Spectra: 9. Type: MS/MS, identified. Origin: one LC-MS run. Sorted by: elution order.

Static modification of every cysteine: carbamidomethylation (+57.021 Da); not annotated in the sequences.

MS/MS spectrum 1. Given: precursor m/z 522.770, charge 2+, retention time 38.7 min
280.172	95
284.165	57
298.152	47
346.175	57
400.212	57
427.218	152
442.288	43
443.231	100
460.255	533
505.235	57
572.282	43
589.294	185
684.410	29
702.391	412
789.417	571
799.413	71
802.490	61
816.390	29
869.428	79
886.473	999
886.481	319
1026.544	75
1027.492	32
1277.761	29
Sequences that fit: {"SAPSLEPTSR": "near certain"}
Precursor neutral mass: 1043.525 Da
Annotation:
346.18	y_3-NH3
443.23	y_4-NH3
460.26	y_4
572.28	y_5-NH3
589.29	y_5
702.39	y_6
789.42	y_7
886.47	y_8

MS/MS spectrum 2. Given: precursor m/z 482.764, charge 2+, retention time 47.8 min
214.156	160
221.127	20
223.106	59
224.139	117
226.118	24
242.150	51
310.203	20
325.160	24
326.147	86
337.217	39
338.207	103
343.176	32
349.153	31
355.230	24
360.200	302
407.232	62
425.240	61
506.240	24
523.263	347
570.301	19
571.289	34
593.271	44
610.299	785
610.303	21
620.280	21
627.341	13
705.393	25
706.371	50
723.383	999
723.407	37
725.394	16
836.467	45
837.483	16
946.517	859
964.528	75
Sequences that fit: {"QILSYGQR": "near certain"}
Precursor neutral mass: 963.513 Da
Annotation:
214.16	a_2
224.14	b_2-H2O
242.15	b_2
338.21	b_3-NH3
343.18	y_3-NH3
349.15	internal-YGQ
355.23	b_3
360.20	y_3
425.24	b_4-NH3
506.24	y_4-NH3
523.26	y_4
593.27	y_5-NH3
610.30	y_5
723.38	y_6
836.47	y_7
964.53	precursor

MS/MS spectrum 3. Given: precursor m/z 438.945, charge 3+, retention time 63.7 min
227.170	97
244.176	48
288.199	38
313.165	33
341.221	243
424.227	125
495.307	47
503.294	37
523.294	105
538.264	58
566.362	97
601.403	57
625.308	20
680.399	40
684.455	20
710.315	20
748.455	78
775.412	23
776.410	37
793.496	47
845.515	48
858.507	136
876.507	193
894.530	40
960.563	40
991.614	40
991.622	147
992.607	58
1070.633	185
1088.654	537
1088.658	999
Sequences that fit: {"LIPPTQVPKPPK": "very likely"}
Precursor neutral mass: 1313.813 Da
Annotation:
341.22	y_3
566.36	y_5
793.50	y_7
894.53	y_8
1070.63	y_10-H2O
1088.65	y_10

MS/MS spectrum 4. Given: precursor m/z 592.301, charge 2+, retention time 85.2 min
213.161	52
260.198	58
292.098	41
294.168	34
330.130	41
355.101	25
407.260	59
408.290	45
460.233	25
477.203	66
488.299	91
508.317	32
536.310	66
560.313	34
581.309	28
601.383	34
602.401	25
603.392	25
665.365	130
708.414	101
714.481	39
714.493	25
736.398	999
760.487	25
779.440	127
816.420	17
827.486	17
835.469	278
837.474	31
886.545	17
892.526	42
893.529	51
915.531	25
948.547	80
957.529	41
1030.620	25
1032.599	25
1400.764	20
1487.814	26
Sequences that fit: {"SGM[+15.9949]LAAETIFK": "very likely"}
Precursor neutral mass: 1182.587 Da
Annotation:
292.10	b_3
407.26	y_3
508.32	y_4
560.31	precursor-CH4SO++
779.44	y_7
892.53	y_8

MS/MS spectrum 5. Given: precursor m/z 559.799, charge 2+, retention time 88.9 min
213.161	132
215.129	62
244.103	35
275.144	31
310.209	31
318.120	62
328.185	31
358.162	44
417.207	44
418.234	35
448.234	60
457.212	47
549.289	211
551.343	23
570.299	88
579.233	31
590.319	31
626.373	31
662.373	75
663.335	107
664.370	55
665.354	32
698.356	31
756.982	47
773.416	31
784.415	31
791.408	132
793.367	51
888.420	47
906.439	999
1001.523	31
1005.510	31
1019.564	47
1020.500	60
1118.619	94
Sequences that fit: {"VLDELTLCR": "very likely"}
Precursor neutral mass: 1117.583 Da
Annotation:
213.16	b_2
275.14	y_4++
318.12	y_2-NH3
328.19	b_3
358.16	internal-LDE
448.23	y_3
549.29	y_4
662.37	y_5
791.41	y_6
888.42	y_7-H2O
906.44	y_7
1001.52	y_8-H2O

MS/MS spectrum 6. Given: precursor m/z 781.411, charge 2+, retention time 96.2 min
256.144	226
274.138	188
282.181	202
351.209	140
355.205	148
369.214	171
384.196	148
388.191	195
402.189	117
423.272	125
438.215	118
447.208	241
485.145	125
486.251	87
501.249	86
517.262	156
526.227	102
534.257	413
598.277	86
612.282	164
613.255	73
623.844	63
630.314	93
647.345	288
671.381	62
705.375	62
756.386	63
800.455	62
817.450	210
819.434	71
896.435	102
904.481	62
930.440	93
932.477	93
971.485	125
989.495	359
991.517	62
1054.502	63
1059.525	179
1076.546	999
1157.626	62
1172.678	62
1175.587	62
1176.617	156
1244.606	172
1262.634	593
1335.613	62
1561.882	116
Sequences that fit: {"LSVSVSGDGLLSGNEK": "very likely"}
Precursor neutral mass: 1560.807 Da
Annotation:
282.18	b_3-H2O
369.21	b_4-H2O
486.25	y_10-H2O++
534.26	y_5
630.31	y_6-NH3
647.35	y_6
817.45	y_8
932.48	y_9
971.49	y_10-H2O
989.50	y_10
1262.63	y_13

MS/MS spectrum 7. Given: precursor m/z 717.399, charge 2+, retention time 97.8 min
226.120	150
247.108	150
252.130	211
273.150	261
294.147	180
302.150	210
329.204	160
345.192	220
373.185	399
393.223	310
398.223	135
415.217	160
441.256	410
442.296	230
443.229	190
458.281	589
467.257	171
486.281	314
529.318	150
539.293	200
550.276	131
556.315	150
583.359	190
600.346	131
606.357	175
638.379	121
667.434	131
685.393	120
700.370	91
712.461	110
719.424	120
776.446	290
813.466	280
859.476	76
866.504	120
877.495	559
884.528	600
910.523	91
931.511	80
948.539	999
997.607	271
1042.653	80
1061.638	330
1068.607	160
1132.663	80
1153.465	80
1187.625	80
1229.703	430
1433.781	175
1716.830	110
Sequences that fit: {"FGPALATGNVIVM[+15.9949]K": "near certain"}
Precursor neutral mass: 1432.783 Da
Annotation:
226.12	internal-GPA
294.15	y_2
302.15	b_3
373.19	b_4
393.22	y_3
458.28	a_5
486.28	b_5
539.29	b_6-H2O
606.36	y_12-H2O++
719.42	y_6
776.45	y_7
859.48	y_8-H2O
877.50	y_8
884.53	y_9-CH4SO
931.51	y_9-NH3
948.54	y_9
1061.64	y_10
1132.66	y_11
1229.70	y_12

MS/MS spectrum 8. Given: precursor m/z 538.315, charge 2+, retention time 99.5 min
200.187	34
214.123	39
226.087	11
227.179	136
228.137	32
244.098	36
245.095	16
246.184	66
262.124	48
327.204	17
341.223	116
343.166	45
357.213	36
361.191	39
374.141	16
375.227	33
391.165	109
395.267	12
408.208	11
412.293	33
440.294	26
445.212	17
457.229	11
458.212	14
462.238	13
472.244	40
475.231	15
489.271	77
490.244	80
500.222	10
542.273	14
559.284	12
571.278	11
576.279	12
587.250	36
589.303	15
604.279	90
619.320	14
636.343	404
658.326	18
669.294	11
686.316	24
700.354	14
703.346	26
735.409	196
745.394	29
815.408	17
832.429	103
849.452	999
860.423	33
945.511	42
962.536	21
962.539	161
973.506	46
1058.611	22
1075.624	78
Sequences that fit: {"LLNVFNEVK": "near certain"}
Precursor neutral mass: 1074.615 Da
Annotation:
214.12	internal-NV
227.18	b_2
228.14	internal-LN
244.10	internal-NE
246.18	y_2
262.12	internal-FN
327.20	internal-LNV
341.22	b_3
343.17	internal-NEV
357.21	y_3-H2O
361.19	internal-NVF
375.23	y_3
391.17	internal-FNE
412.29	a_4
440.29	b_4
472.24	y_4-NH3
475.23	internal-NVFN
489.27	y_4
619.32	y_5-NH3
636.34	y_5
735.41	y_6
832.43	y_7-NH3
849.45	y_7
945.51	y_8-NH3
962.54	y_8
1075.62	precursor

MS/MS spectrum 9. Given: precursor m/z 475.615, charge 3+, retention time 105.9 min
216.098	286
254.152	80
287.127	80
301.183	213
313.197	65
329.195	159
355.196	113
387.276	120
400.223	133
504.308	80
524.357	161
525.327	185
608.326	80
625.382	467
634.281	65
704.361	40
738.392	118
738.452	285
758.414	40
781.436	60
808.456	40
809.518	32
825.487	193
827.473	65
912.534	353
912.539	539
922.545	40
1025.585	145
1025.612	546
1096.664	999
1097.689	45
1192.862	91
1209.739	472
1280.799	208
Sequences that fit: {"SGALALSSLTHVLR": "near certain"}
Precursor neutral mass: 1423.823 Da
Annotation:
216.10	b_3
254.15	y_4-NH3++
313.20	y_5++
387.28	y_3
400.22	b_5
504.31	y_9-H2O++
625.38	y_5
738.45	y_6
808.46	y_7-NH3
825.49	y_7
912.53	y_8
1025.61	y_9
1096.66	y_10
1209.74	y_11
1280.80	y_12

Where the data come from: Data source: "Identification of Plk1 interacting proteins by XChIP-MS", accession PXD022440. Sample origin: Xenopus laevis. The sample: material: chromatin immunoprecipitate from sperm nuclei replicated in egg extract; extract: formaldehyde cross-linked chromatin immunoprecipitation, in-gel tryptic digest. Enzyme used for proteolysis: trypsin. The mass spectrometer used for acquisition was TripleTOF 4600.